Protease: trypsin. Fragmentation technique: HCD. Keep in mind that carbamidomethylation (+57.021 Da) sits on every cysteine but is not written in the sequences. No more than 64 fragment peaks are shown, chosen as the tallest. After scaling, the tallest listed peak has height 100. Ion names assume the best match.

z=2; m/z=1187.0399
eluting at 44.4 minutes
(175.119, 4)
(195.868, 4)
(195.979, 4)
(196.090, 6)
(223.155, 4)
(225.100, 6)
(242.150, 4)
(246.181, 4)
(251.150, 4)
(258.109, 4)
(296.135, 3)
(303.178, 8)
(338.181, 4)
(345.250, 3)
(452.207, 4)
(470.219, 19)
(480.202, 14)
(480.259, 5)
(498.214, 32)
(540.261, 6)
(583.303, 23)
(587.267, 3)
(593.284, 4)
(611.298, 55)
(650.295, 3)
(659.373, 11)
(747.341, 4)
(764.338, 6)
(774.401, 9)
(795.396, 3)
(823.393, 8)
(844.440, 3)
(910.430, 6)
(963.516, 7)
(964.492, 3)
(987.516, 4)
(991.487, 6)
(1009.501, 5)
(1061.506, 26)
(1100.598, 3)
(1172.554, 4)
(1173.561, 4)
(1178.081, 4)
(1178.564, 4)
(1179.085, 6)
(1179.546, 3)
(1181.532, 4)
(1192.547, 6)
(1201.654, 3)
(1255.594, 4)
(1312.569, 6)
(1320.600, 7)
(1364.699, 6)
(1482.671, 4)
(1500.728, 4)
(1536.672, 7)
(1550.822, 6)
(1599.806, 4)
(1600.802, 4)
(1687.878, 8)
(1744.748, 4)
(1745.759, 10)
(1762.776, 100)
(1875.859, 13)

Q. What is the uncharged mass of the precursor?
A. Neutral mass = 2 × (m/z − 1.00728) = 2372.065 Da.

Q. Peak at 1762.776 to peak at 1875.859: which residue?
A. The gap is 113.083, which matches leucine or isoleucine (L/I), residue mass 113.084.

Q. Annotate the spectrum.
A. 175.12 (y1), 223.16 (int(HL-CO)), 225.10 (int(SH)), 251.15 (int(HL)), 258.11 (int(EQ)), 296.14 (int(ASH)), 303.18 (y2), 338.18 (int(SHL)), 470.22 (a5), 480.20 (b5-H2O), 498.21 (b5), 583.30 (a6), 593.28 (b6-H2O), 611.30 (b6), 650.30 (y5), 764.34 (y6), 1061.51 (y9), 1181.53 (b11), 1192.55 (y10), 1312.57 (b12), 1320.60 (y11), 1536.67 (y13), 1745.76 (y15-NH3), 1762.78 (y15), 1875.86 (y16)

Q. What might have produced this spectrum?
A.
1) MAASHLPESEQMPSLNSMEQR (0.99)

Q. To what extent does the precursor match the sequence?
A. The error is +3.9 ppm, given a calculated m/z of 1187.0352.

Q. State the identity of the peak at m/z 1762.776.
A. The ion y15 accounts for m/z 1762.776: the last 15 residues (PESEQMPSLNSMEQR), charge 1+.